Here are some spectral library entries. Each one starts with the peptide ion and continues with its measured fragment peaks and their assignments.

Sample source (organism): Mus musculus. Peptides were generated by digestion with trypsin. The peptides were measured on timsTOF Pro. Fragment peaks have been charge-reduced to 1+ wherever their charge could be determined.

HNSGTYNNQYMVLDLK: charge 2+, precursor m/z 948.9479
```text
252.108: 0.012 [b2]
299.170: 0.021
375.225: 0.025 [y3]
488.306: 0.049 [y4]
497.207: 0.014 [b5]
637.257: 0.011
660.272: 0.016 [b6]
692.297: 0.010
718.416: 0.018 [y6]
769.370: 0.012
882.483: 0.015
888.356: 0.014 [b8]
896.958: 0.011
931.437: 0.013
942.440: 0.024
950.979: 0.112
951.468: 0.083
989.494: 0.018
1016.414: 0.054 [b9]
1041.539: 0.011
1179.480: 0.063 [b10]
1310.518: 0.017 [b11]
1392.568: 0.011 [b12-NH3]
1403.630: 0.053
1409.586: 0.016 [b12]
1504.683: 0.015
1508.693: 0.014
1601.730: 0.099
1714.806: 0.025
1795.858: 0.011
1867.927: 0.018
1879.863: 0.150
1896.887: 1.000 [parent]
1898.700: 0.036
```
Posterior probability: 99%